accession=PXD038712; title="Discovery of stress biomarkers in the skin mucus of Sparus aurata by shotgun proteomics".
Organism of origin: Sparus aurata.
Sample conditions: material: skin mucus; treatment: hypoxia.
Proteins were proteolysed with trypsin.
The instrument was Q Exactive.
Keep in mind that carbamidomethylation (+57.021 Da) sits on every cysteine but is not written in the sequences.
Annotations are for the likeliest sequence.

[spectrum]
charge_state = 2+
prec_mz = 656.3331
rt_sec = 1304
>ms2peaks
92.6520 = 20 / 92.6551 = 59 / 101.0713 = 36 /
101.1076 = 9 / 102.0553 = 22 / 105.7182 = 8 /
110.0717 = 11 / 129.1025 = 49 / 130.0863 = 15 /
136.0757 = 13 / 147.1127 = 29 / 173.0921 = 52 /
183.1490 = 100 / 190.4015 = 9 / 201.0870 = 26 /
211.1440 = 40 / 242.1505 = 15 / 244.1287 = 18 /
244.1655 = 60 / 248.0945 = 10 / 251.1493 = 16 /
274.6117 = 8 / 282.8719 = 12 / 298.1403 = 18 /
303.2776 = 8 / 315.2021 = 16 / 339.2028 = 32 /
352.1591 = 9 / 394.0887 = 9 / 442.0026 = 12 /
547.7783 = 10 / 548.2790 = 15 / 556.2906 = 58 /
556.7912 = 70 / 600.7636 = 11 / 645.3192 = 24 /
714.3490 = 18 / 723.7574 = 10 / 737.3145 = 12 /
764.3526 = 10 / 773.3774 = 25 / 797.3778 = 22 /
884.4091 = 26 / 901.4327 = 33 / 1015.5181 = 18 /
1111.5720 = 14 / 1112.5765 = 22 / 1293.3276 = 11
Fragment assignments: y1 +K at 147.1127, y2 +P at 244.1655, y3 +A at 315.2021, y6 +NTD at 645.3192, y7 +Q at 773.3774, y8 +Q at 901.4327, y10 +PL at 1111.5720, y10++ at 556.2906, b2 +AE at 201.0870, b3 +P at 298.1403, y1-H2O at 129.1025, y1-NH3 at 130.0863, y8-NH3 at 884.4091, y10-NH3++ at 547.7783, b7-NH3 at 764.3526, a2 at 173.0921, PLQ internal at 339.2028, imm Q at 101.0713, imm K at 101.1076, imm E at 102.0553, y10++ isotope at 556.7912
Proposed peptide: AEPLQQNTDAPK (0.99)
Modifications: none
Chemical formula: C55H90N16O21
Share of listed intensity explained: 55%
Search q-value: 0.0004
Protein: Niban apoptosis regulator 1a (niban1a, A0A671URX7)
Location: 726-737
Taxon: Sparus aurata
Precursor neutral mass: 1310.652 Da
Specificity: one end was not made by the enzyme
Stretches of unproven order: A1-E2, N7-D9